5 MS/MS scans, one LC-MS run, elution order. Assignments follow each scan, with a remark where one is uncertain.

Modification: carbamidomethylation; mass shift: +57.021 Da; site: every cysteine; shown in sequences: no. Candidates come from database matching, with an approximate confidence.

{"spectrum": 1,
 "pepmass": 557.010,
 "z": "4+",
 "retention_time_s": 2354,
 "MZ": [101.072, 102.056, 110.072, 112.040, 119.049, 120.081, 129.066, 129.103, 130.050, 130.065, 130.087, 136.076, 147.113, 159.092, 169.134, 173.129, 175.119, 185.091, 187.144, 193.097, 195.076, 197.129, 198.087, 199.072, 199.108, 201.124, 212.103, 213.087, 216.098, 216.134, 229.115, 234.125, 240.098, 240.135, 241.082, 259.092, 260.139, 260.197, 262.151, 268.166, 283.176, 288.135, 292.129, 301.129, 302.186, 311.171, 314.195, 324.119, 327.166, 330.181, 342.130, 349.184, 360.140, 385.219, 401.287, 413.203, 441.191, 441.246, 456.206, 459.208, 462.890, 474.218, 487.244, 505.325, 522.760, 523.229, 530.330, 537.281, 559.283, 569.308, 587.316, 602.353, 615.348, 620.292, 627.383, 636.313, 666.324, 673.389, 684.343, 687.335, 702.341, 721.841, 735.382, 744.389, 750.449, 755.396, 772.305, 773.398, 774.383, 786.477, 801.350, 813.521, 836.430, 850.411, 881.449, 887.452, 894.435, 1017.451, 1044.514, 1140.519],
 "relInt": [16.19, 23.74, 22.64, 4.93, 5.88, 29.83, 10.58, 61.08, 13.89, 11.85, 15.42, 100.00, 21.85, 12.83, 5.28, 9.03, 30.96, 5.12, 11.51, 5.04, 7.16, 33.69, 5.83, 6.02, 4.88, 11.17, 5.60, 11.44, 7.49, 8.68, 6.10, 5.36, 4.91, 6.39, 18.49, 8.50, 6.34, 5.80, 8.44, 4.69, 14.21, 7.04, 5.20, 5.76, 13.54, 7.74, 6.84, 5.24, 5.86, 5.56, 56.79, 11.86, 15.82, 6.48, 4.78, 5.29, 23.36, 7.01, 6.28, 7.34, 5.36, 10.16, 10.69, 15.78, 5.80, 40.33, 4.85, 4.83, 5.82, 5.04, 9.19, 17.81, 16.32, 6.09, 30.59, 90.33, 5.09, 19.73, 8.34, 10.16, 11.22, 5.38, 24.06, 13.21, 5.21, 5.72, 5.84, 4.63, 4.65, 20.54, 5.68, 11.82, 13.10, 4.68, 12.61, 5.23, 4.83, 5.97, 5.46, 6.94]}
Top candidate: SKEEYQQ[Deamidated]TWYHEGPNSLK - 45%; or SKEEYQ[Deamidated]QTWYHEGPNSLK - 45%; or SKEEYQQTWYHEGPNSLK as its M+1 isotope - 5%
Marked peaks under the best match:
m/z 147.113: y_1
m/z 260.197: y_2
m/z 615.348: y_6
m/z 744.389: y_7
m/z 881.449: y_8
m/z 1044.514: y_9
m/z 522.760: y_9^2
m/z 666.324: y_11^2
m/z 216.134: b_2
m/z 474.218: b_4
m/z 129.103: y_1-H2O
m/z 130.087: y_1-NH3
m/z 721.841: y_12-H2O^2
m/z 199.108: b_2-NH3
m/z 327.166: b_3-H2O
m/z 456.206: b_4-H2O
m/z 101.072: imm Q
m/z 102.056: imm E
m/z 110.072: imm H
m/z 136.076: imm Y
m/z 159.092: imm W

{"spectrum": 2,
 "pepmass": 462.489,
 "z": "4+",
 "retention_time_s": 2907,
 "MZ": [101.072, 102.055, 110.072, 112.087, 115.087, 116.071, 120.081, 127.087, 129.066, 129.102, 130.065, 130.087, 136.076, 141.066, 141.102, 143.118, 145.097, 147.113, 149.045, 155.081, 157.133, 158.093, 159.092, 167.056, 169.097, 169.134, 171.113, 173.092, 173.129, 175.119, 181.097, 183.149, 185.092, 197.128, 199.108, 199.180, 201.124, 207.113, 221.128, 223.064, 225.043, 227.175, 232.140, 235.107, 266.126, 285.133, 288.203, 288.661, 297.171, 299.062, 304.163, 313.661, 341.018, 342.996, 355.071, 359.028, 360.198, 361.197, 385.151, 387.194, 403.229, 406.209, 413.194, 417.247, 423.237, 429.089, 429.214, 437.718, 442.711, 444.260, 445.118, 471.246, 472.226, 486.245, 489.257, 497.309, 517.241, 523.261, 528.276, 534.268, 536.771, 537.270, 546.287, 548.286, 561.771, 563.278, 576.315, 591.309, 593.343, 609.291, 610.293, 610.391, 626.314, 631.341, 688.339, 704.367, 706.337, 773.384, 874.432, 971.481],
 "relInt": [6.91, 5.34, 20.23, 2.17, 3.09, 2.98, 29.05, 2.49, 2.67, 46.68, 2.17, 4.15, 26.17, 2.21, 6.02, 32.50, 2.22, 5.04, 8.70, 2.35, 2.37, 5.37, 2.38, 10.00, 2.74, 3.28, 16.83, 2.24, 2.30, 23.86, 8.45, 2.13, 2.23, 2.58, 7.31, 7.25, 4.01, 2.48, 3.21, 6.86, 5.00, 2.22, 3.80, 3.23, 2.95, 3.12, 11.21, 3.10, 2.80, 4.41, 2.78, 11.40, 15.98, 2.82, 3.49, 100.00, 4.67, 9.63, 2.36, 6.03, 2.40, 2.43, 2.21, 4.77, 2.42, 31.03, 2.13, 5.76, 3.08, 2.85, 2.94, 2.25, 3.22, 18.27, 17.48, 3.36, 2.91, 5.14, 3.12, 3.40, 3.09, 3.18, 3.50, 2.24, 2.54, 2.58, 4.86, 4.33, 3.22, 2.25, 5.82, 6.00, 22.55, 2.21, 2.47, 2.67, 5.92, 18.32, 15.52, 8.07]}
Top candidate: GLKYNQATPTFHQWR - 99%
Calculated mass: 1845.9275 Da
Marked peaks:
m/z 175.119: y_1
m/z 361.197: y_2
m/z 489.257: y_3
m/z 626.314: y_4
m/z 313.661: y_4^2
m/z 773.384: y_5
m/z 387.194: y_5^2
m/z 874.432: y_6
m/z 437.718: y_6^2
m/z 971.481: y_7
m/z 486.245: y_7^2
m/z 536.771: y_8^2
m/z 171.113: b_2
m/z 576.315: b_5
m/z 288.661: b_5^2
m/z 704.367: b_6
m/z 158.093: y_1-NH3
m/z 471.246: y_3-H2O
m/z 472.226: y_3-NH3
m/z 609.291: y_4-NH3
m/z 563.278: y_9-H2O^2
m/z 141.102: b_3-H2O^2
m/z 444.260: b_4-H2O
m/z 143.118: a_2
m/z 145.097: internal-AT-CO
m/z 155.081: internal-AT-H2O
m/z 173.092: internal-AT
m/z 181.097: internal-TP-H2O
m/z 199.108: internal-TP
m/z 266.126: internal-HQ
m/z 285.133: internal-FH
m/z 406.209: internal-KYN
m/z 413.194: internal-FHQ
m/z 534.268: internal-KYNQ
m/z 101.072: imm Q
m/z 110.072: imm H
m/z 112.087: imm R-NH3
m/z 120.081: imm F
m/z 136.076: imm Y
m/z 159.092: imm W
m/z 537.270: y_8^2 M+1

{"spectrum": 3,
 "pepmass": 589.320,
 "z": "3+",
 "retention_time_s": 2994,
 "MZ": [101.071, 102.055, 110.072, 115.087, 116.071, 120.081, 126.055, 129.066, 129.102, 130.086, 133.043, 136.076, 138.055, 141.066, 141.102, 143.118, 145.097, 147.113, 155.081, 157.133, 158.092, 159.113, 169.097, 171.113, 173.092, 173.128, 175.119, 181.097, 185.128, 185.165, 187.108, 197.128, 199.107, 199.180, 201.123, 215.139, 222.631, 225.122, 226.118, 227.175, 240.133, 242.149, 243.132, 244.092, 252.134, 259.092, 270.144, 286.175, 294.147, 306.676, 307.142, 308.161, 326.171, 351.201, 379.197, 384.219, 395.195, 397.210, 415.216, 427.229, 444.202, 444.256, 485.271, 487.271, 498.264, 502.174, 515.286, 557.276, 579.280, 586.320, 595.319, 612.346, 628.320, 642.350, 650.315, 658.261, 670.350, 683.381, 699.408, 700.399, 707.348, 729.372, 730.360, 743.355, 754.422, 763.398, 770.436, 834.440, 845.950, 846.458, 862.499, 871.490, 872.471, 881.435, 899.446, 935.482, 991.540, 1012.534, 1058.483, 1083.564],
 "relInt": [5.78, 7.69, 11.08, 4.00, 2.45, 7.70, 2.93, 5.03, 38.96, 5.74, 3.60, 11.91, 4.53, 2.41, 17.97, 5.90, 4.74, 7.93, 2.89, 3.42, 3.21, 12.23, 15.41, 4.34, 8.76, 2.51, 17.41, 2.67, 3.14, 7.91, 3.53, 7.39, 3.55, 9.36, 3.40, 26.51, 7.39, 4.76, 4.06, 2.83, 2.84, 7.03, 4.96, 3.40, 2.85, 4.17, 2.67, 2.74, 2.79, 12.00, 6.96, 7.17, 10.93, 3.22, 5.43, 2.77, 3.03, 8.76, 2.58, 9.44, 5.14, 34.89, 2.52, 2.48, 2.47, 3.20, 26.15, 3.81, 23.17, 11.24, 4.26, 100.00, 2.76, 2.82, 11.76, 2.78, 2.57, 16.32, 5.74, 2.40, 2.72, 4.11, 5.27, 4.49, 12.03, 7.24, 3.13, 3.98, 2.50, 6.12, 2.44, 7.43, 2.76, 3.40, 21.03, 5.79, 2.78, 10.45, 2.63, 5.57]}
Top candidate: KIN[Deamidated]QEEVGLAAPAPTAR - 65%; or KINQ[Deamidated]EEVGLAAPAPTAR - 35%
Marked peaks under the best match:
m/z 175.119: y_1
m/z 444.256: y_4
m/z 222.631: y_4^2
m/z 612.346: y_6
m/z 306.676: y_6^2
m/z 683.381: y_7
m/z 754.422: y_8
m/z 485.271: b_4
m/z 743.355: b_6
m/z 899.446: b_8
m/z 1012.534: b_9
m/z 1083.564: b_10
m/z 158.092: y_1-NH3
m/z 427.229: y_4-NH3
m/z 498.264: y_5-NH3
m/z 595.319: y_6-NH3
m/z 881.435: b_8-H2O
m/z 240.133: internal-AAP
m/z 242.149: internal-GLA
m/z 252.134: internal-APT-H2O
m/z 270.144: internal-APT
m/z 502.174: internal-N[Deamidated]QEE
m/z 101.071: imm Q
m/z 102.055: imm E

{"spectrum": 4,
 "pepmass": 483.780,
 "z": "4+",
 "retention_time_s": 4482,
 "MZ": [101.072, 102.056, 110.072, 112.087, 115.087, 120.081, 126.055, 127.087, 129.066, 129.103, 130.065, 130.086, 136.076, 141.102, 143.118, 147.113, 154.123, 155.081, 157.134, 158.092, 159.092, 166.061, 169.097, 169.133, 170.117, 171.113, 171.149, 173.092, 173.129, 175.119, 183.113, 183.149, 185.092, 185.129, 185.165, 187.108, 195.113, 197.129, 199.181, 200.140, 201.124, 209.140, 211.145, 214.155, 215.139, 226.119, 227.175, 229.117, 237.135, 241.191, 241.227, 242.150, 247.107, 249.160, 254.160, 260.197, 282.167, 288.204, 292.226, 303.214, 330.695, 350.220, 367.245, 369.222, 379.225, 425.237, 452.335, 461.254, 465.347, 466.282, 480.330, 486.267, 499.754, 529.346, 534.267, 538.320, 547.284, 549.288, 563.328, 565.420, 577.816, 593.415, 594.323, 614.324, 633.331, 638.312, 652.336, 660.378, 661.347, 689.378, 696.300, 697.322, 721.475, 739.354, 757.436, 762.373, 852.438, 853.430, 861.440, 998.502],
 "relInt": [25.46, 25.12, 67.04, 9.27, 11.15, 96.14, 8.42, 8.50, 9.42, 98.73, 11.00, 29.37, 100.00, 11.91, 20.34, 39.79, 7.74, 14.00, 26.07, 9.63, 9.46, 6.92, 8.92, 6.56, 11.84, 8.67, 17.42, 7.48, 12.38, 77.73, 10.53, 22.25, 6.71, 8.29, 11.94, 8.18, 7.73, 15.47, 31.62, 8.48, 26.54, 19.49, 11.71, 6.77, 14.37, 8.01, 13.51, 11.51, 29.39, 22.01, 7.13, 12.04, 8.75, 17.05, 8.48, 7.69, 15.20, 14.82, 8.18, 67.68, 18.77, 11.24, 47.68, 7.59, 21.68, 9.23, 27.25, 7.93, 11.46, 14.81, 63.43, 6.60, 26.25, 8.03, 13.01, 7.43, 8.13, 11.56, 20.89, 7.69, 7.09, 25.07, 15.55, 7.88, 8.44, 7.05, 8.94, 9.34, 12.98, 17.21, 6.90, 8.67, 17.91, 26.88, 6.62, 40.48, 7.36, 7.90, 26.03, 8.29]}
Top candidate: RPLILQLVHVSQEDKR as its M+1 isotope - 65%; or RPLILQ[Deamidated]LVHVSQEDKR - 25%
Marked peaks under the best match:
m/z 175.119: y_1
m/z 303.214: y_2
m/z 547.284: y_4
m/z 762.373: y_6
m/z 861.440: y_7
m/z 998.502: y_8
m/z 499.754: y_8^2
m/z 549.288: y_9^2
m/z 254.160: b_2
m/z 367.245: b_3
m/z 480.330: b_4
m/z 593.415: b_5
m/z 721.475: b_6
m/z 158.092: y_1-NH3
m/z 661.347: y_11-NH3^2
m/z 237.135: b_2-NH3
m/z 350.220: b_3-NH3
m/z 288.204: b_5-H2O^2
m/z 452.335: a_4
m/z 565.420: a_5
m/z 101.072: imm Q
m/z 102.056: imm E
m/z 110.072: imm H
m/z 112.087: imm R-NH3

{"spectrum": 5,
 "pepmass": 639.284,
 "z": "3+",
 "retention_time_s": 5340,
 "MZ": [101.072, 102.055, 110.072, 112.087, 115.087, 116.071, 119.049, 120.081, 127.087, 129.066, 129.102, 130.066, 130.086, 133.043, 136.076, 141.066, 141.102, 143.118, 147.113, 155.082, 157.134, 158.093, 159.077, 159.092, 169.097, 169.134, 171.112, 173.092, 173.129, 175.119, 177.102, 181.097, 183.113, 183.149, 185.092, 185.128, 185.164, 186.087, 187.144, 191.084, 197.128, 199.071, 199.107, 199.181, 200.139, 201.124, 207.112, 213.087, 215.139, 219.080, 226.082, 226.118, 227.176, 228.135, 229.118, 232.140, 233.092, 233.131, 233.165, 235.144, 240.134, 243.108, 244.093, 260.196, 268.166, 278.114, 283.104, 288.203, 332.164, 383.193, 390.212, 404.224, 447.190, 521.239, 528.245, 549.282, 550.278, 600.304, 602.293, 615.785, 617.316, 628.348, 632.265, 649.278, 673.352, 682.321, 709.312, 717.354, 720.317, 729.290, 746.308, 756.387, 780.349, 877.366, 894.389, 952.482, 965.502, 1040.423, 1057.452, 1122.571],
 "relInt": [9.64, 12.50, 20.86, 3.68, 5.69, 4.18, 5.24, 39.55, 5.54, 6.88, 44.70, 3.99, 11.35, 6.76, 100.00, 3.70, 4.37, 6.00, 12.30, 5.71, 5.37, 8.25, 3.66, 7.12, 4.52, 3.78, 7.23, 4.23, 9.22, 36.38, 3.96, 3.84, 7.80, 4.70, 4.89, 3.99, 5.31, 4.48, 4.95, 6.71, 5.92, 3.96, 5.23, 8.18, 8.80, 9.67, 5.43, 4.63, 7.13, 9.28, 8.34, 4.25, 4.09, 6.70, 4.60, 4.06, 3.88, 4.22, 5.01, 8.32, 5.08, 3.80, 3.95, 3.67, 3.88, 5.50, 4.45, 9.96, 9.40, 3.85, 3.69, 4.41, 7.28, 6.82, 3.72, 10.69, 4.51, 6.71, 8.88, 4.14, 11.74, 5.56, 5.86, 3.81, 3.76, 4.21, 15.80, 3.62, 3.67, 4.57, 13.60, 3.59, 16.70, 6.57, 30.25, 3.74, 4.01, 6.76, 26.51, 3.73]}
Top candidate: M[Oxidation]ALDGQNIYNACCTLR - 99%
Calculated mass: 1914.8386 Da
Marked peaks:
m/z 175.119: y_1
m/z 288.203: y_2
m/z 549.282: y_4
m/z 709.312: y_5
m/z 780.349: y_6
m/z 894.389: y_7
m/z 1057.452: y_8
m/z 219.080: b_2
m/z 332.164: b_3
m/z 447.190: b_4
m/z 632.265: b_6
m/z 746.308: b_7
m/z 158.093: y_1-NH3
m/z 877.366: y_7-NH3
m/z 1040.423: y_8-NH3
m/z 155.082: b_2-CH4SO
m/z 268.166: b_3-CH4SO
m/z 383.193: b_4-CH4SO
m/z 729.290: b_7-NH3
m/z 191.084: a_2
m/z 101.072: imm Q
m/z 112.087: imm R-NH3
m/z 133.043: imm C(cam)
m/z 136.076: imm Y

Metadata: Sample source (organism): Homo sapiens. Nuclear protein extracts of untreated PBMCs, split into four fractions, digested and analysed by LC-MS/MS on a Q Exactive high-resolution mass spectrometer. Recorded for this sample: material: peripheral blood mononuclear cells; treatment: untreated control; extract: nuclear proteins; method: Q Exactive LC-MS/MS. Digested with trypsin. Which fragmentation method? HCD.